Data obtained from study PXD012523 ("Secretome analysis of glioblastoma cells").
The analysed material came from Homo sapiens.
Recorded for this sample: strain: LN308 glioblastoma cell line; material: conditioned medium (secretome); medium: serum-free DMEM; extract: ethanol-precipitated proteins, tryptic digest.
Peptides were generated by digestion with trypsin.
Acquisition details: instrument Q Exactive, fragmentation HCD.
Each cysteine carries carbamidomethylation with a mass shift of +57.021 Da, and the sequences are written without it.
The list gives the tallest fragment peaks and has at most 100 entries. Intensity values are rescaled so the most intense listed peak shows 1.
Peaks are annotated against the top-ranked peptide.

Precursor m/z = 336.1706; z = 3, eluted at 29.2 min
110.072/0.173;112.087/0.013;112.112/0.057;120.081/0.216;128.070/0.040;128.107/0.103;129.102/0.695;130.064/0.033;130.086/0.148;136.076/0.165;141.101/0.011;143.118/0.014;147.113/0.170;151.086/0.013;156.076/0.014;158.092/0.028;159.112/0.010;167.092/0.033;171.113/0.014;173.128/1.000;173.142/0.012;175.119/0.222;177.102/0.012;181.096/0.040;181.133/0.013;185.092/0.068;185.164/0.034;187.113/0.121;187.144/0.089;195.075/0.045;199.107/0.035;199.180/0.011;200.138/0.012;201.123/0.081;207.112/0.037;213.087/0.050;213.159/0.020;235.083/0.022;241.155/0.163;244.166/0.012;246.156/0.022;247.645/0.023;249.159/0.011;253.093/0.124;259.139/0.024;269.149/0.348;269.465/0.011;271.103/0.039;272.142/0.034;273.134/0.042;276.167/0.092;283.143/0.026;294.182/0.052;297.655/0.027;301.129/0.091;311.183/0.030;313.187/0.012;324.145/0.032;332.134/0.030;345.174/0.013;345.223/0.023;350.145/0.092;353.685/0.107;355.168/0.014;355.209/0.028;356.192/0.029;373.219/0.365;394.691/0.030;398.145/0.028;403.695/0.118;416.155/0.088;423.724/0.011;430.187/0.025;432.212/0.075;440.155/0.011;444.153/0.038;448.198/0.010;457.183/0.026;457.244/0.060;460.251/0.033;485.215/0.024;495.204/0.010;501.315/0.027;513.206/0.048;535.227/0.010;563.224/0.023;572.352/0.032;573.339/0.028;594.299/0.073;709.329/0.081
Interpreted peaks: y1 at 147.113, y2 at 294.182, y3 at 457.244, y4 at 594.299, y4^2+ at 297.655, y5 at 709.329, y5^2+ at 355.168, y6^2+ at 403.695, y6^3+ at 269.465, b2 at 201.123, y1-18 at 129.102, y1-17 at 130.086, y6-18^2+ at 394.691, a2 at 173.128, internal-PDH at 350.145, internal-DHY at 416.155, internal-HYF at 448.198, internal-PDHY at 513.206, internal-DHYF at 563.224, immonium H at 110.072, immonium F at 120.081, immonium Y at 136.076
Proposed peptides: {"SIPDHYFK": "99%"}
PTMs: none | Molecular formula: C48H67N11O13 | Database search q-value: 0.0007 | Protein: Interleukin-7 receptor subunit alpha (IL7R, P16871) | Precursor neutral mass: 1005.490 Da | Order not shown by the fragments: S1-I2